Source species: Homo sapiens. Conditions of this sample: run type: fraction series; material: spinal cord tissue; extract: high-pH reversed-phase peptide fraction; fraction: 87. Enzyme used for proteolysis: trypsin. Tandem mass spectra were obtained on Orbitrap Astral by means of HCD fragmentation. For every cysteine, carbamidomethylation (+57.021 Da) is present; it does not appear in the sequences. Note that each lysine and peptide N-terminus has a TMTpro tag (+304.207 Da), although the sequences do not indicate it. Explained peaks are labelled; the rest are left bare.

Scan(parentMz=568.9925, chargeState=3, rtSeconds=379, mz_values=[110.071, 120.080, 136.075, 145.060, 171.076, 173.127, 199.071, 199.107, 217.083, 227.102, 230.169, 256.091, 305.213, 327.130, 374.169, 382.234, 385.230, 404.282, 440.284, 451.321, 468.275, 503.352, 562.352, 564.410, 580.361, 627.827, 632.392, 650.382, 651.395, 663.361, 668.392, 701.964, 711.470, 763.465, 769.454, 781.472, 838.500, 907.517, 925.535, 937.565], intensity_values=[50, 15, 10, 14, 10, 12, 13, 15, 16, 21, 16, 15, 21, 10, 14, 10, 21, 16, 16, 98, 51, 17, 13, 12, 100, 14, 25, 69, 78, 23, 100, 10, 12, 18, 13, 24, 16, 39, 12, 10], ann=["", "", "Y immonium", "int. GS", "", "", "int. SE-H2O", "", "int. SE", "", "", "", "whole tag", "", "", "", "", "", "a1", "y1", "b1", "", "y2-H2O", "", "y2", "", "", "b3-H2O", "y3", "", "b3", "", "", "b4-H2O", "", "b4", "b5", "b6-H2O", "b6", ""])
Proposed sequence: YISIGSEAEK
Posterior probability: 99%
Precursor error: -2.0 ppm | Share of listed intensity explained: 66% | Bonds covered: 8 of 9 | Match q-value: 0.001 | Source protein: Leucyl-cystinyl aminopeptidase (LNPEP, Q9UIQ6) | Order taken from the database: I2-S3
Further peaks fit a co-eluting peptide: VVEHPEFLK/3 at m/z 569.34, with b2 503.352, b3 632.392, y3 711.470, b4 769.454, y5 937.565